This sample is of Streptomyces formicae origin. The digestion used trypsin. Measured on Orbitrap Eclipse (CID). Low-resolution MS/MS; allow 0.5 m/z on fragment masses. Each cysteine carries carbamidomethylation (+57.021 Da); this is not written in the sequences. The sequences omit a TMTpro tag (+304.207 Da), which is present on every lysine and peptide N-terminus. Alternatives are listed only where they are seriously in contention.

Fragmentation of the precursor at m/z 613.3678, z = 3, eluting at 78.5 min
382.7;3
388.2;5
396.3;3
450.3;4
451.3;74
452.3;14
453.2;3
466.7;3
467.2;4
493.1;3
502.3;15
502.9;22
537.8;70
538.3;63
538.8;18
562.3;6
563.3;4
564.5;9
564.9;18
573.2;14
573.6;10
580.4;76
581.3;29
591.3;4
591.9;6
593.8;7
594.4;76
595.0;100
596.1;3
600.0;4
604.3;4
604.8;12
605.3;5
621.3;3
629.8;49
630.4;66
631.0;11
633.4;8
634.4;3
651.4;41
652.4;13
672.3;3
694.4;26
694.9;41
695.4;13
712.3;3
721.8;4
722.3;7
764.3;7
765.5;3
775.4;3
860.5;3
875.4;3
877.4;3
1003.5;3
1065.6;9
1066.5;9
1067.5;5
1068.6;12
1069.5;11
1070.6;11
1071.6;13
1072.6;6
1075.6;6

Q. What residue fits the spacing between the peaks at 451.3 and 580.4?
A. The gap amounts to 129.1; the matching residue is glutamate (E) at residue mass 129.0.

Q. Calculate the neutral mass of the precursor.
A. Evaluating 3 × (m/z − 1.00728) gives 1837.082 Da.

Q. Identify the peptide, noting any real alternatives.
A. VTEQIGAALAEK, probability 0.99

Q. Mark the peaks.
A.
mz,ion
451.3,y1
580.4,y2
651.4,y3
764.3,y4
875.4,b5
1003.5,b7
502.3,b7++
537.8,b8++
594.4,b9++
629.8,b10++
694.9,b11++
562.3,y2-H2O
633.4,y3-H2O
452.3,y1 iso1
581.3,y2 iso1
652.4,y3 iso1
765.5,y4 iso1